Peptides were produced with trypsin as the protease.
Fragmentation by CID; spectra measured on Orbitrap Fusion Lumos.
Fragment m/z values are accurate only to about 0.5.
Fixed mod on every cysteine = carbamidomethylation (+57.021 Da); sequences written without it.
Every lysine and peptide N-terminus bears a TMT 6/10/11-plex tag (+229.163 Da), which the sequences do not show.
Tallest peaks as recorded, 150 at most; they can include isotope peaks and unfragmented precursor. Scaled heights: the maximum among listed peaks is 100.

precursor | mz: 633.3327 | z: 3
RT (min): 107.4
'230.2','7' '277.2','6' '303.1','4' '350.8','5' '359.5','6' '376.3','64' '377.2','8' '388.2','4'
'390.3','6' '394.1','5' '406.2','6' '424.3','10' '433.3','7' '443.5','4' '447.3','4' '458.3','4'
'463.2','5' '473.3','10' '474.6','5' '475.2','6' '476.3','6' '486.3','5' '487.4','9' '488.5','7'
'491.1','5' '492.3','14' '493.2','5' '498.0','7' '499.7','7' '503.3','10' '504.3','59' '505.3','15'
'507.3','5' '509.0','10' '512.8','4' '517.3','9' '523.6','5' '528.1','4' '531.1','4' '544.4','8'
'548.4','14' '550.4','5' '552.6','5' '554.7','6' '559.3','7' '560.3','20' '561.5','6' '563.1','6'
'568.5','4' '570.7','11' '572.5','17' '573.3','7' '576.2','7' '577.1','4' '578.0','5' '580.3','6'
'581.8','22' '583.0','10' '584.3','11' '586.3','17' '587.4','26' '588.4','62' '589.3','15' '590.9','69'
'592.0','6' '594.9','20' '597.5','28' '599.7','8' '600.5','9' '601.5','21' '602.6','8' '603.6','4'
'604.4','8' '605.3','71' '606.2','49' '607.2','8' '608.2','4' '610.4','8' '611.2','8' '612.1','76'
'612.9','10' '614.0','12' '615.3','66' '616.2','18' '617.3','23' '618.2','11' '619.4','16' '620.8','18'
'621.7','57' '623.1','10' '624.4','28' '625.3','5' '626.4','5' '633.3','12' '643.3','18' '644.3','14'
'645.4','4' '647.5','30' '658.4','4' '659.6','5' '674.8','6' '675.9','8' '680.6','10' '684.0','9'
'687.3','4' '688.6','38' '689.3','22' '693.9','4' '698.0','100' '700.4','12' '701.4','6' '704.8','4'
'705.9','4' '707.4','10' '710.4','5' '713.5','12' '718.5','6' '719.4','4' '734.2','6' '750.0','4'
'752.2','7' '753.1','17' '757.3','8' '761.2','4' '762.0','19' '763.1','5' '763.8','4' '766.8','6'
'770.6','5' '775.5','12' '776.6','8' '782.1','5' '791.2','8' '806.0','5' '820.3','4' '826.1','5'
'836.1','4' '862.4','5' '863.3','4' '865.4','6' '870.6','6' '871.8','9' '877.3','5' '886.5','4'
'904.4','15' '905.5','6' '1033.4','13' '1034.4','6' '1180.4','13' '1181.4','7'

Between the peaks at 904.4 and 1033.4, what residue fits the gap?
The two peaks differ by 129.0; this matches glutamate (E), residue mass 129.0.

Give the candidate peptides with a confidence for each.
DIETSEEM(ox)LTQK
How sure: confident
Alternative assignments: n/a

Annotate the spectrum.
376.3 -> y1, 504.3 -> y2, 605.3 -> y3, 718.5 -> y4, 865.4 -> y5, 458.3 -> b2, 775.5 -> b5, 904.4 -> b6, 1033.4 -> b7, 517.3 -> b7++, 1180.4 -> b8, 590.9 -> b8++, 647.5 -> b9++, 698.0 -> b10++, 762.0 -> b11++, 588.4 -> y3-NH3, 700.4 -> y4-H2O, 757.3 -> b5-H2O, 587.4 -> b3 or y3-H2O, 688.6 -> b4 or b10-H2O++, 377.2 -> y1 iso1, 505.3 -> y2 iso1, 589.3 -> y3-NH3 iso1, 905.5 -> b6 iso1, 1034.4 -> b7 iso1, 1181.4 -> b8 iso1